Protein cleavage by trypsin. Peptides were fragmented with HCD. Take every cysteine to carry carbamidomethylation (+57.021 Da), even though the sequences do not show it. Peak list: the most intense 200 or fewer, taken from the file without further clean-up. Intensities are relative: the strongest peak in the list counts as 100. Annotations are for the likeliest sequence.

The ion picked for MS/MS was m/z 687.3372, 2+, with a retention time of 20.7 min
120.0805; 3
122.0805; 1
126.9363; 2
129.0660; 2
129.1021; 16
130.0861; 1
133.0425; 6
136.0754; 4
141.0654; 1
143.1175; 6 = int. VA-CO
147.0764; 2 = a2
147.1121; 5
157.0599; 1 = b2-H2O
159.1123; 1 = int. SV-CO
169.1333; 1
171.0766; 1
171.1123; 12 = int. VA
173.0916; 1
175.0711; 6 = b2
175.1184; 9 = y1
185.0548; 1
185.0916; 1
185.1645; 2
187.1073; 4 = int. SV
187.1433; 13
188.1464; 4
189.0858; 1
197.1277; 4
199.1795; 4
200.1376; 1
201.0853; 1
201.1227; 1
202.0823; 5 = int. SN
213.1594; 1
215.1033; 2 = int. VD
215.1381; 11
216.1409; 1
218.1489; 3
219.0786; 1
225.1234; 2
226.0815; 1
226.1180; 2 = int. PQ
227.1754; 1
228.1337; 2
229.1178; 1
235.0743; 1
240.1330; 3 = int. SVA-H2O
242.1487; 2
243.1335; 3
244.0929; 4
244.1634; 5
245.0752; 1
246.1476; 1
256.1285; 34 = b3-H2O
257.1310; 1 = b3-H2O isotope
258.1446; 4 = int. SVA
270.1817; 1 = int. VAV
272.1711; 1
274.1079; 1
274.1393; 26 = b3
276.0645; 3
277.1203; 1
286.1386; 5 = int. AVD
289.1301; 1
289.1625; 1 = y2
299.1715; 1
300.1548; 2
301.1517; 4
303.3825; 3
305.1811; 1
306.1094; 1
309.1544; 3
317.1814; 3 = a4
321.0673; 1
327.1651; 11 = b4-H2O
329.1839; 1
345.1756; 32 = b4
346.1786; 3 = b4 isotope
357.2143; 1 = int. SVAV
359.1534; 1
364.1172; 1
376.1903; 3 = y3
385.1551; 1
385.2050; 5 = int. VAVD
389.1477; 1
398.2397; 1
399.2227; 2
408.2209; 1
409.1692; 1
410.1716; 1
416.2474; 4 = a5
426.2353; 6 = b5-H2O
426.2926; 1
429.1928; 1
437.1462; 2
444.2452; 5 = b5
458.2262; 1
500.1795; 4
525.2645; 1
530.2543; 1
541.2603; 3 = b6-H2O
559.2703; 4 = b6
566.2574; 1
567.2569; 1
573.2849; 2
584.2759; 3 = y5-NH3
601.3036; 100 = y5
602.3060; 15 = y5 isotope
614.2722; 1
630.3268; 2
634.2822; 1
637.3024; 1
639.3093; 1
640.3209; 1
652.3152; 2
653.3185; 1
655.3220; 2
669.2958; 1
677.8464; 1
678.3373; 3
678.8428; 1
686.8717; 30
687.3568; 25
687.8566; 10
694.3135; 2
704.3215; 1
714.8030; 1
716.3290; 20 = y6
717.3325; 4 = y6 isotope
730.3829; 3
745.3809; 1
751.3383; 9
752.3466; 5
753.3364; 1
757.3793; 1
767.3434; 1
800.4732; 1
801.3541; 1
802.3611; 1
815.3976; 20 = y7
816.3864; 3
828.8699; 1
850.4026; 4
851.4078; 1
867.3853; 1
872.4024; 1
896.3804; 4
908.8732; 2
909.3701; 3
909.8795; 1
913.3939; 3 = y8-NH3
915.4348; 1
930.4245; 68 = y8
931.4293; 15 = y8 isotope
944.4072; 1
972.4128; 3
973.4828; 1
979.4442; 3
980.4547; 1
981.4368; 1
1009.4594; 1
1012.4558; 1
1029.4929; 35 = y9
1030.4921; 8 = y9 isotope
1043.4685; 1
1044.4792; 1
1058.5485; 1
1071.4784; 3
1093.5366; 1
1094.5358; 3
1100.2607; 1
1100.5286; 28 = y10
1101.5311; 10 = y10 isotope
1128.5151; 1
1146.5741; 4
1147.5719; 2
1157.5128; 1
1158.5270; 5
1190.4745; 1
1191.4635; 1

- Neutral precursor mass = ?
  1372.660 Da, which is the difference m/z − 1.00728 multiplied by 2.

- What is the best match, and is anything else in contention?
  1. SSVAVDVDPQSNR, 99%

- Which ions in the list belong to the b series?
  b2, b3, b4, b5 and b6.